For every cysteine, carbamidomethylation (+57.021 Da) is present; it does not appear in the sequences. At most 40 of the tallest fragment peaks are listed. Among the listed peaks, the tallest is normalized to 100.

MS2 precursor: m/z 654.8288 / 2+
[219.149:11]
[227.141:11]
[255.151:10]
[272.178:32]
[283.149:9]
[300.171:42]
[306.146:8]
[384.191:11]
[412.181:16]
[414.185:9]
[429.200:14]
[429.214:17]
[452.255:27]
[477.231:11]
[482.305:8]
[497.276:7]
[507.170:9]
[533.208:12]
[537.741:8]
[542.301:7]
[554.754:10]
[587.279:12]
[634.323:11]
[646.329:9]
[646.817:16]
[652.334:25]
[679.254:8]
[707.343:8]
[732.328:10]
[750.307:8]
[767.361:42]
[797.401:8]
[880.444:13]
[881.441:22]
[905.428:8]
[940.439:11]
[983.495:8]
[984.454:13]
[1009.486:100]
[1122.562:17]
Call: WLELN(+0.98)AEYAAK, probability 0.99
Modified residues: deamidation on N5
Molecular formula: C61H89N13O19
Bond coverage: 6 of 10
Source protein: Ferredoxin (fdxA, Q57BB5)
Position in protein: 66-76
Measured neutral mass: 1307.643 Da
Order not shown by the fragments: A6-E7, Y8-K11
Assigned peaks:
| m/z | ion |
|---|---|
| 272.178 | a2 |
| 300.171 | b2 |
| 306.146 | internal-YAA |
| 429.200 | internal-ELN(+0.98)A |
| 429.214 | b3 |
| 452.255 | y4 |
| 542.301 | b4 |
| 634.323 | y6-H2O |
| 652.334 | y6 |
| 767.361 | y7 |
| 880.444 | y8 |
| 1009.486 | y9 |
| 1122.562 | y10 |

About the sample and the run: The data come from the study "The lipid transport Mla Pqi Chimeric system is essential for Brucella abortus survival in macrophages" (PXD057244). The sample comes from Brucella abortus. The sample: material: cell lysate; extract: Strep-tag affinity pull-down of MpcA (MagStrep XT beads). Protein digestion was performed with trypsin. Instrument = timsTOF Pro.